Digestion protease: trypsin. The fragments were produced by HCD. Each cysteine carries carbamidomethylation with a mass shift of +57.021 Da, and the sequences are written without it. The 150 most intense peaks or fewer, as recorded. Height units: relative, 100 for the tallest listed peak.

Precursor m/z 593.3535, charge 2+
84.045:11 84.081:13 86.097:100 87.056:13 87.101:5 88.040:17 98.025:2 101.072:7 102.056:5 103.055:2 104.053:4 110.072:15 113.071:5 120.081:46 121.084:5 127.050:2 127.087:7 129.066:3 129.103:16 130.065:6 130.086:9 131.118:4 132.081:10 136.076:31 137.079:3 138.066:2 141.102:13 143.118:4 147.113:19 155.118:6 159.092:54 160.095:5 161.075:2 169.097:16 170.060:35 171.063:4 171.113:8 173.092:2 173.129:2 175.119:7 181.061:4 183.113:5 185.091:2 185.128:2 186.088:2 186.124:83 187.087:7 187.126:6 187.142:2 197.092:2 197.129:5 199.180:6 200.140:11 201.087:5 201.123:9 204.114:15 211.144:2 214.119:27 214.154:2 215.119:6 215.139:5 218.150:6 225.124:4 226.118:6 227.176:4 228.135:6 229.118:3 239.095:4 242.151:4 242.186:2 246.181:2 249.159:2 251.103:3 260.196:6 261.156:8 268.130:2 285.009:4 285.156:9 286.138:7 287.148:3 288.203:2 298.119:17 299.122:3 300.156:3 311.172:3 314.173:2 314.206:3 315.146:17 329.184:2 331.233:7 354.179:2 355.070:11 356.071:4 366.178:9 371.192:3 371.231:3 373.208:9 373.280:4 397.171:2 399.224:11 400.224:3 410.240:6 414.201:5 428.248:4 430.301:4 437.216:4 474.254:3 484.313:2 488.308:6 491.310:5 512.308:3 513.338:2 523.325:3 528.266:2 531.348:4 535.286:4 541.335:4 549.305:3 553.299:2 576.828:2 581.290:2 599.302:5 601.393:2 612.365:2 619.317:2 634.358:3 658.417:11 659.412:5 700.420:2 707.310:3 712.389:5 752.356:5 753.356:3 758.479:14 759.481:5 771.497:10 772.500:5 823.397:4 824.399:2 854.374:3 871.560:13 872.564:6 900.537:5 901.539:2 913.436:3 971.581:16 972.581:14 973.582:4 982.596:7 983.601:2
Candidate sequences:
1) WQIGGITVLAK, 0.99
Monoisotopic mass: 1184.6917 Da; Mass error: +0.6 ppm; Precursor neutral mass: 1184.692 Da; Order not shown by the fragments: W1-Q2, G4-I6
Marked peaks: 84.05 = Q-NH3 immonium; 84.08 = K-NH3 immonium; 86.10 = L/I immonium; 87.10 = L/I immonium M+1; 101.07 = Q immonium; 129.10 = y(1)-H2O; 130.09 = y(1)-NH3; 147.11 = y(1); 159.09 = W immonium; 160.10 = W immonium M+1; 200.14 = y(2)-H2O; 201.12 = y(2)-NH3; 218.15 = y(2); 228.14 = internal IGG; 287.15 = a(2); 298.12 = b(2)-NH3; 299.12 = b(2)-NH3 M+1; 314.21 = y(3)-NH3; 315.15 = b(2); 329.18 = internal GGIT; 331.23 = y(3); 371.23 = y(8)-NH3++; 430.30 = y(4); 491.31 = y(10)-H2O++; 513.34 = y(5)-H2O; 531.35 = y(5); 758.48 = y(8); 759.48 = y(8) M+1; 871.56 = y(9); 872.56 = y(9) M+1; 982.60 = y(10)-NH3; 983.60 = y(10)-NH3 M+1